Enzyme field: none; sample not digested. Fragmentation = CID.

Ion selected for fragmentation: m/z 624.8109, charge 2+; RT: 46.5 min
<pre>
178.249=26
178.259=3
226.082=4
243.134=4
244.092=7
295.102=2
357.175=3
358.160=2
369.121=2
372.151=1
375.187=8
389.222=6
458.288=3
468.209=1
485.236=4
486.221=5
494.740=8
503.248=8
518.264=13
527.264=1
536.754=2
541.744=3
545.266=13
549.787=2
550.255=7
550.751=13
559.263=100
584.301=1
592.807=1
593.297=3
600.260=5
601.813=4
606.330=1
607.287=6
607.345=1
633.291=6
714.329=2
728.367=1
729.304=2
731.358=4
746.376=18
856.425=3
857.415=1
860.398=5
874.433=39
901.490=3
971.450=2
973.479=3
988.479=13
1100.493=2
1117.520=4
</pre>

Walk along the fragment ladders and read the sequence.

Since the precursor at m/z 624.8109 has charge 2+, its neutral mass is 1247.607 Da.

y series, C-terminal end first, starting from the mass of water plus a proton (19.018):
y? 375.187: +356.169 = residues not identified by this step
y? 503.248: +128.061 = Q
y? 731.358: +228.110 = possibly D + L/I, or E + V, or M + P (order not shown)
y? 860.398: +129.040 = E
y? 973.479: +113.081 = L/I
Final y -> MH+: 275.14 = possibly F + Q, or K + M(+15.99) (order not shown)

The b-ion series, read from the N-terminus, with a start of 1.007 (one proton):
b? 389.222: +388.215 = residues not identified by this step
b? 518.264: +129.042 = E
b? 633.291: +115.027 = D
b? 746.376: +113.085 = L/I
b? 874.433: +128.057 = Q
b? 988.479: +114.046 = N
b? 1117.520: +129.041 = E
Spacing between the final b ion and MH+ minus water: 113.08 = L/I

What the steps support is [275.14 Da]LEDLQNEL; they leave the rest open. L = Leu or Ile.

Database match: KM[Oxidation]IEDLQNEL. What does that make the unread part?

KM[Oxidation] weighs 275.130, for the gap of 275.14.
Calculated mass 1247.607 Da; observed 1247.607 Da.

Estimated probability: 99%
Peak assignments:
int(NE-H2O): 226.082
y2-H2O: 243.134
int(NE): 244.092
y3-H2O: 357.175
y3-NH3: 358.160
int(QNE): 372.151
y3: 375.187
b3: 389.222
y4-H2O: 485.236
y4-NH3: 486.221
b8^2: 494.740
y4: 503.248
b4: 518.264
b9-H2O^2: 550.255
b9-NH3^2: 550.751
b9^2: 559.263
precursor-CH4SO^2: 592.807
b5: 633.291
y6-NH3: 714.329
b6-H2O: 728.367
y6: 731.358
b6: 746.376
b7-H2O: 856.425
b7-NH3: 857.415
y7: 860.398
b7: 874.433
b8-NH3: 971.450
y8: 973.479
b8: 988.479
b9-NH3: 1100.493
b9: 1117.520